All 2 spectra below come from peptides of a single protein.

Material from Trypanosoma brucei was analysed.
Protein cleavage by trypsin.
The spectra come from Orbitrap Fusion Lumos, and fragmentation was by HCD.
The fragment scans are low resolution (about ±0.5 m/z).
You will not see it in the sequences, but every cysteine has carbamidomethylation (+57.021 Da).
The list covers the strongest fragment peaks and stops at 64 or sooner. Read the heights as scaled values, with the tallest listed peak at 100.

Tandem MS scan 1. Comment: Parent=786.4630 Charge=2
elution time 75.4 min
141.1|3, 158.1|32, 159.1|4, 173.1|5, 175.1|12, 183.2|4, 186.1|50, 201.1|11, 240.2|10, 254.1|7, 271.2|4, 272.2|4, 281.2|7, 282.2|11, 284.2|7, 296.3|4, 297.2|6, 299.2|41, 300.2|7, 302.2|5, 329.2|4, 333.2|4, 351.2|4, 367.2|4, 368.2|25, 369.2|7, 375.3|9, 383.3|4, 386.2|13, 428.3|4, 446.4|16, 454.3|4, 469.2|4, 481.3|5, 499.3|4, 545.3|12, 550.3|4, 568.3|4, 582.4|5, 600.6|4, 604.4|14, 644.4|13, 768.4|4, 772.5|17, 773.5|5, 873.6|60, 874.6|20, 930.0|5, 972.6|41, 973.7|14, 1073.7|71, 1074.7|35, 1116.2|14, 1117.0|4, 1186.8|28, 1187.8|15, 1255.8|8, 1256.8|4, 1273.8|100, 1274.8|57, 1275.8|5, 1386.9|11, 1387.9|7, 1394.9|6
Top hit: NAISLTVTQVVASLR
How sure: 0.99
Ion assignments:
m/z 158.1: a2+
m/z 175.1: y1+
m/z 186.1: b2+
m/z 281.2: b3-H2O+
m/z 282.2: b3-NH3+
m/z 299.2: b3+
m/z 368.2: b4-H2O+
m/z 375.3: y3+
m/z 386.2: b4+
m/z 446.4: y4+
m/z 481.3: b5-H2O+
m/z 499.3: b5+
m/z 545.3: y5+
m/z 582.4: b6-H2O+
m/z 644.4: y6+
m/z 772.5: y7+
m/z 773.5: y7+ M+1
m/z 873.6: y8+
m/z 874.6: y8+ M+1
m/z 972.6: y9+
m/z 973.7: y9+ M+1
m/z 1073.7: y10+
m/z 1074.7: y10+ M+1
m/z 1186.8: y11+
m/z 1187.8: y11+ M+1
m/z 1255.8: y12-H2O+
m/z 1273.8: y12+
m/z 1274.8: y12+ M+1
m/z 1386.9: y13+
m/z 1387.9: y13+ M+1

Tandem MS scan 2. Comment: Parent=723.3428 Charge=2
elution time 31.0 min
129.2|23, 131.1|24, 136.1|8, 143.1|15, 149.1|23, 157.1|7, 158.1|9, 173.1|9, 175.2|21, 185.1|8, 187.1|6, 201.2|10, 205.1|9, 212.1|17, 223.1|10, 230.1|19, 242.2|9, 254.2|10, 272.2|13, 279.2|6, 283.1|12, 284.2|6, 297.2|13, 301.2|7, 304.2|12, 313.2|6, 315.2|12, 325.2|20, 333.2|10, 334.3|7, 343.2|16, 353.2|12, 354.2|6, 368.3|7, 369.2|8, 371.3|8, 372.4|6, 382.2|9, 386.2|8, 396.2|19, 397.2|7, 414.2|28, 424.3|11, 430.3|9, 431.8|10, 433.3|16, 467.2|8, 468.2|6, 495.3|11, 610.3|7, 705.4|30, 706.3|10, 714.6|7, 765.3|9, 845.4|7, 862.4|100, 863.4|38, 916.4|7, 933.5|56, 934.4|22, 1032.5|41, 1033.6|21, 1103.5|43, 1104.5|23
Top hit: AASIAVAPGCDEER
How sure: 0.99
Ion assignments:
m/z 143.1: b2+
m/z 157.1: y1-H2O+
m/z 158.1: y1-NH3+
m/z 175.2: y1+
m/z 212.1: b3-H2O+
m/z 230.1: b3+
m/z 304.2: y2+
m/z 315.2: a4+
m/z 325.2: b4-H2O+
m/z 343.2: b4+
m/z 386.2: a5+
m/z 396.2: b5-H2O+
m/z 414.2: b5+
m/z 431.8: y7++
m/z 433.3: y3+
m/z 467.2: y8++
m/z 495.3: b6-H2O+
m/z 765.3: y6+
m/z 845.4: y7-NH3+
m/z 862.4: y7+
m/z 863.4: y7+ M+1
m/z 916.4: y8-NH3+
m/z 933.5: y8+
m/z 934.4: y8+ M+1
m/z 1032.5: y9+
m/z 1033.6: y9+ M+1
m/z 1103.5: y10+
m/z 1104.5: y10+ M+1

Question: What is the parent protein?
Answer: Uncharacterized protein (Tb08.5H5.720, Q57UI2).